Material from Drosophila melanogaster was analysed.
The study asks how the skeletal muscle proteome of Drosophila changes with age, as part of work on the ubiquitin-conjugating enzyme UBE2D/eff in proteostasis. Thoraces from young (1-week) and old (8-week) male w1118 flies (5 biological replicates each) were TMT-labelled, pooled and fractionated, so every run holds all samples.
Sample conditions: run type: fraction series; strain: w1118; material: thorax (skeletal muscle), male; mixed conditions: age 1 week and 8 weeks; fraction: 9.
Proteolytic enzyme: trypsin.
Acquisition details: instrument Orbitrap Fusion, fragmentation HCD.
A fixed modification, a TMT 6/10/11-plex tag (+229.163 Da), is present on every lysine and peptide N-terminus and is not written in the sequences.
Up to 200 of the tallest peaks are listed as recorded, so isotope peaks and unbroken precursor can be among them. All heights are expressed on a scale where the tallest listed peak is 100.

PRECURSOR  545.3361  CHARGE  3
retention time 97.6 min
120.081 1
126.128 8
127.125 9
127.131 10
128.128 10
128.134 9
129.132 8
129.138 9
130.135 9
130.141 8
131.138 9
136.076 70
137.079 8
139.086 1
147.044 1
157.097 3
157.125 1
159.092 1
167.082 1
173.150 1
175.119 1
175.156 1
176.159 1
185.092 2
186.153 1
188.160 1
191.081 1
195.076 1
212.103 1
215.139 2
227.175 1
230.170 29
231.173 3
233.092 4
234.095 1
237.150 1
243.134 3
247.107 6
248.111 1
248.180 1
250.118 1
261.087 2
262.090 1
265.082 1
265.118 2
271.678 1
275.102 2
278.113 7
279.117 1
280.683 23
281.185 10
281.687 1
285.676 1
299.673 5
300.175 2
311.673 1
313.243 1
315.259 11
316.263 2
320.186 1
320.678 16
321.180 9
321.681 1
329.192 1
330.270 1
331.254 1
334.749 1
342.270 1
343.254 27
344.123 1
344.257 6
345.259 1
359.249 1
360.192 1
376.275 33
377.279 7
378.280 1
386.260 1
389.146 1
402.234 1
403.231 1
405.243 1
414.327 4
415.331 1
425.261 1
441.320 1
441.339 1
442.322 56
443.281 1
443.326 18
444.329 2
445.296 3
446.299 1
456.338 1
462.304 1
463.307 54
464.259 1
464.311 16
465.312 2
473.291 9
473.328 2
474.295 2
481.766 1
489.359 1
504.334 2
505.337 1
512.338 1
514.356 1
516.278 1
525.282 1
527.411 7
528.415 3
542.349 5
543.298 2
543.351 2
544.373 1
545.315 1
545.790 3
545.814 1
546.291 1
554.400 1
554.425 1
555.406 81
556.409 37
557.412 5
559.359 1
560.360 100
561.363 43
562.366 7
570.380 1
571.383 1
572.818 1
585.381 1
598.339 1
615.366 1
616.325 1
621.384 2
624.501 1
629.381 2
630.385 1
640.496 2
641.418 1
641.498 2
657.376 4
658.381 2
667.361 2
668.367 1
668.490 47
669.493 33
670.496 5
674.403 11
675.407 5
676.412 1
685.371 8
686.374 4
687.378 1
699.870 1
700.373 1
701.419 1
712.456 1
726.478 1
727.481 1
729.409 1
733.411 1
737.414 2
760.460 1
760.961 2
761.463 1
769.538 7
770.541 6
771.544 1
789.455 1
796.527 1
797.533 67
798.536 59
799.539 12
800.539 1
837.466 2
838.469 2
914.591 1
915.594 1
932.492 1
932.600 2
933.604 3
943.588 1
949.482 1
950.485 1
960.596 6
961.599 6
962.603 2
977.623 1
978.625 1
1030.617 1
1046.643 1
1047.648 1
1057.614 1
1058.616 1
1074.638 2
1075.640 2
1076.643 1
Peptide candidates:
1. IVILEYNPSK (99%)
PTMs: only the fixed ones
Monoisotopic mass: 1632.9856 Da
Backbone bonds with an ion: 9 of 9
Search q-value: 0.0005
From protein: Splicing factor 3B subunit 3 (Sf3b3, Q9W0M7)
Organism: Drosophila melanogaster
Observed mass: 1632.986 Da
Stretches of unproven order: none
Fragment ions:
y1: 376.275
y2: 463.307
y3: 560.360
y3(2+): 280.683
y4: 674.403
y5: 837.466
b1: 343.254
b2: 442.322
b3: 555.406
b4: 668.490
b5: 797.533
b6: 960.596
b7: 1074.638
y1-17: 359.249
y2-18: 445.296
y3-18: 542.349
y3-18(2+): 271.678
y4-17: 657.376
y4-17(2+): 329.192
y6-17: 949.482
b7-17: 1057.614
a1: 315.259
a2: 414.327
a3: 527.411
a4: 640.496
a5: 769.538
a6: 932.600
a7: 1046.643
int. PS-28: 157.097
int. PS-18: 167.082
int. PS: 185.092
int. NP: 212.103
int. LE-28: 215.139
int. IL: 227.175
int. LE: 243.134
int. YN-28: 250.118
int. YN: 278.113
Imm-Y: 136.076
cleaved tag: 230.170
reporter: 126.128
reporter: 127.125
reporter: 127.131
reporter: 128.128
reporter: 128.134
reporter: 129.132
reporter: 129.138
reporter: 130.135
reporter: 130.141
reporter: 131.138
Imm-Y iso1: 137.079
cleaved tag iso1: 231.173
int. YN iso1: 279.117
y3(2+) iso1: 281.185
y3(2+) iso2: 281.687
a1 iso1: 316.263
b1 iso1: 344.257
b1 iso2: 345.259
y1 iso1: 377.279
y1 iso2: 378.280
a2 iso1: 415.331
b2 iso1: 443.326
b2 iso2: 444.329
y2-18 iso1: 446.299
y2 iso1: 464.311
y2 iso2: 465.312
a3 iso1: 528.415
y3-18 iso1: 543.351
b3 iso1: 556.409
b3 iso2: 557.412
y3 iso1: 561.363
y3 iso2: 562.366
a4 iso1: 641.498
y4-17 iso1: 658.381
b4 iso1: 669.493
b4 iso2: 670.496
y4 iso1: 675.407
y4 iso2: 676.412
a5 iso1: 770.541
a5 iso2: 771.544
b5 iso1: 798.536
b5 iso2: 799.539
b5 iso3: 800.539
y5 iso1: 838.469
y6-17 iso1: 950.485
b6 iso1: 961.599
b6 iso2: 962.603
b7-17 iso1: 1058.616
b7 iso1: 1075.640
b7 iso2: 1076.643